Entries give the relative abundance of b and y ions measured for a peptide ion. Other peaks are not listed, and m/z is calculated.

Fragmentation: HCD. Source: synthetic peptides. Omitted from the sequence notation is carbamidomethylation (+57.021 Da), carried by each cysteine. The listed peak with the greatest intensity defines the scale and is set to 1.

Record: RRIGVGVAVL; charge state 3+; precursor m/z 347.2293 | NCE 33
132.102 0.78 "y1", 157.108 0.03 "b2^2", 231.170 0.03 "y2", 291.695 0.02 "b5^2", 320.206 0.65 "b6^2", 369.740 1.00 "b7^2", 405.259 0.86 "b8^2", 454.793 0.06 "b9^2", 639.405 0.16 "b6", 738.473 0.30 "b7"
809.510 0.17 "b8"

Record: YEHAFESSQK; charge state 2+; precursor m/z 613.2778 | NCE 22
147.113 0.03 "y1", 293.113 0.08 "b2", 362.203 0.02 "y3", 430.172 0.16 "b3", 449.235 0.07 "y4", 467.225 1.00 "y8^2", 501.209 0.12 "b4", 531.746 0.07 "y9^2", 578.278 0.05 "y5", 648.278 0.04 "b5"
725.346 0.16 "y6", 777.320 0.06 "b6", 796.384 0.18 "y7", 864.352 0.02 "b7", 933.442 0.14 "y8", 951.384 0.01 "b8", 1079.443 0.02 "b9"

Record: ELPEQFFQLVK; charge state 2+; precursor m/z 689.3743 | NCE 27
147.113 0.05 "y1", 243.134 0.05 "b2", 246.181 0.03 "y2", 340.187 0.01 "b3", 359.265 0.02 "y3", 455.263 0.01 "y7^2", 469.229 0.01 "b4", 487.324 0.02 "y4", 519.785 0.01 "y8^2", 568.311 1.00 "y9^2"
597.288 0.01 "b5", 624.853 0.01 "y10^2", 634.392 0.05 "y5", 744.356 0.01 "b6", 781.461 0.07 "y6", 891.425 0.01 "b7", 909.519 0.09 "y7", 1019.483 0.01 "b8", 1038.562 0.05 "y8", 1132.567 0.01 "b9"
1135.615 0.15 "y9", 1231.636 0.01 "b10"

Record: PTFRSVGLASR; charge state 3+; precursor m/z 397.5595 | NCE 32
175.119 0.10 "y1", 199.108 0.02 "b2", 223.640 0.01 "y4^2", 251.642 0.01 "b4^2", 262.151 0.03 "y2", 295.158 0.03 "b5^2", 333.188 0.11 "y3", 373.203 0.01 "b7^2", 423.251 0.03 "y8^2", 446.272 0.03 "y4"
496.785 0.30 "y9^2", 502.277 0.01 "b4", 503.294 0.16 "y5", 508.780 0.01 "b10^2", 547.309 1.00 "y10^2", 589.309 0.02 "b5", 602.362 0.04 "y6", 688.378 0.01 "b6", 689.394 0.11 "y7", 745.399 0.04 "b7"
858.483 0.01 "b8"